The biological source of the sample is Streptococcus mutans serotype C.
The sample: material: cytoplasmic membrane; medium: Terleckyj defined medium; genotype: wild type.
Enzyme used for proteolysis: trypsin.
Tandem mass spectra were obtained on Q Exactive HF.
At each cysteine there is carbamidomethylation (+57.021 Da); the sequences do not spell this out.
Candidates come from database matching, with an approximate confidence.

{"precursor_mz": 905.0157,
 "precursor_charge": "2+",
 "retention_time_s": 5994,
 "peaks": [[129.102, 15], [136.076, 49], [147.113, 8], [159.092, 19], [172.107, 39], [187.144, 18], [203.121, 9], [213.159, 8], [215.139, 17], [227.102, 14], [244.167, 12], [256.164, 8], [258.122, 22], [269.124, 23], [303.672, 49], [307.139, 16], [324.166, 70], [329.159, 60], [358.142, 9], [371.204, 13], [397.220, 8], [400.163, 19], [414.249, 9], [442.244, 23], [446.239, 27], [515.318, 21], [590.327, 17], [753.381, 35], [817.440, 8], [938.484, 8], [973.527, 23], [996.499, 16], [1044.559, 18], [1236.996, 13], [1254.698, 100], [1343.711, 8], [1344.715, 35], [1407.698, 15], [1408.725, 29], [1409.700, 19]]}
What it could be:
  WAAILPLAGVTSNPSIAK - confident
Mods: none
Calculated mass: 1808.0196 Da
Bonds covered: 9 of 17
From protein: Fructose-6-phosphate aldolase (IGS65_005455, A0AAX1JZT7)
Location: 16-33
What each peak is: y1-H2O (129.102); y1 (147.113); imm W (159.092); internal AAI (256.164); b2 (258.122); b3 (329.159); a4 (414.249); b4 (442.244); y5 (515.318); y8 (817.440); y10 (973.527); y11 (1044.559); y13 (1254.698)